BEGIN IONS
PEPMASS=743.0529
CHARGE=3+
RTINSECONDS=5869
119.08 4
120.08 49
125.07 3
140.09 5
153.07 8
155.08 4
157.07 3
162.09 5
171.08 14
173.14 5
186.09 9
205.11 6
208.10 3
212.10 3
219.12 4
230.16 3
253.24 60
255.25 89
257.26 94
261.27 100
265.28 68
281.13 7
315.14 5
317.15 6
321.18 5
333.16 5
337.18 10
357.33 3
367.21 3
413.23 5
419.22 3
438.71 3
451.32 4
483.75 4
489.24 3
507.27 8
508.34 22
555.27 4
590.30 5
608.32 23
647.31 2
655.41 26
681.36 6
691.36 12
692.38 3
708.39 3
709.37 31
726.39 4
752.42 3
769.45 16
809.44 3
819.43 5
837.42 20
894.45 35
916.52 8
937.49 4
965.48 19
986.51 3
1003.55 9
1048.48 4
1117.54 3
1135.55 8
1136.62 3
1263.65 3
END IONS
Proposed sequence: [TMTpro]-SDTTQGATSASFNFGK[TMTpro]
Confidence in the match: confident, 99%
Elemental formula: C84[13C]14H153N21[15N]4O33
Theoretical neutral mass: 2226.1414 Da
Mass error: -2.0 ppm
Matched intensity: 34%
Bonds covered: 12 of 15
Precursor neutral mass: 2226.137 Da
Order not fixed by the main ion series: S1-D2, T8-A10
What each peak is: 120.08 immonium F, 894.45 b6+, 709.37 b4+, 655.41 y3+, 608.32 b3+, 508.34 y2+, 837.42 b5+, 965.48 b7+, 769.45 y4+, 691.36 b4-H2O+, 1003.55 y6+, 916.52 y5+, 1135.55 b9-H2O+, 507.27 b2+, 590.30 b3-H2O+, 937.49 a7+, 451.32 y1+, 752.42 y4-NH3+, 986.51 y6-NH3+

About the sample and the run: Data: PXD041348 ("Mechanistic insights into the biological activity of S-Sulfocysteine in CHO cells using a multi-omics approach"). The material is from Cricetulus griseus. Sample details: run type: fraction series; strain: CHO-K1 GS; material: cells; extract: tryptic peptides, high pH reversed-phase fraction; fraction: fraction 3. Enzymatic digestion was performed using trypsin. The mass spectrometer was timsTOF Pro.